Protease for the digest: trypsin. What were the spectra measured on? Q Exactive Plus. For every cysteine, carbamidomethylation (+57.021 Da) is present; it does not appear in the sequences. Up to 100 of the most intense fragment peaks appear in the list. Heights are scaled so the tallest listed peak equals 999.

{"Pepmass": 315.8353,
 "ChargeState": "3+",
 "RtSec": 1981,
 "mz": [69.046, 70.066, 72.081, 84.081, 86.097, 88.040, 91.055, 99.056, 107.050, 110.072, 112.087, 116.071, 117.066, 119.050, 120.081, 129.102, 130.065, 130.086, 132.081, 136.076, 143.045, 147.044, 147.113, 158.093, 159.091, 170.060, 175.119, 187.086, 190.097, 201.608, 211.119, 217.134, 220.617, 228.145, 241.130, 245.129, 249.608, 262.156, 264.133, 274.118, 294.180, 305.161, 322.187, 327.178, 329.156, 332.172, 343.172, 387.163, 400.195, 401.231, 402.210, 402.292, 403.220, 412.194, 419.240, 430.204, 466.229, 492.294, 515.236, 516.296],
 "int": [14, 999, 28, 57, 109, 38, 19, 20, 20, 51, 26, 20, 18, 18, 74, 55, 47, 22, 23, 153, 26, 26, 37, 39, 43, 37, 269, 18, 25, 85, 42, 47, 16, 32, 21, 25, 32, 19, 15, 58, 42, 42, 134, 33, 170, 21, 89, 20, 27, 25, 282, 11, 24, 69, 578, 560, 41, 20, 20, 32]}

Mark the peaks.
175.119 → y1
322.187 → y2
419.240 → y3
516.296 → y4
228.145 → b2
343.172 → b3
430.204 → b4
264.133 → b5 2+
158.093 → y1-NH3
305.161 → y2-NH3
401.231 → y3-H2O
402.210 → y3-NH3
201.608 → y3-NH3 2+
211.119 → b2-NH3
412.194 → b4-H2O
217.134 → internal-PF-CO
245.129 → internal-PF
70.066 → P immonium
88.040 → D immonium
112.087 → R-NH3 immonium
120.081 → F immonium

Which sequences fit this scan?
ARDSPPFR
Reliability: 0.99

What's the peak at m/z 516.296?
m/z 516.296 is labelled y4, which refers to the last 4 residues (PPFR), charge 1+.

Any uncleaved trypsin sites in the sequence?
Total missed: 1 (after R2).

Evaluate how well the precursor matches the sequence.
+1.3 ppm, based on a calculated m/z of 315.8349.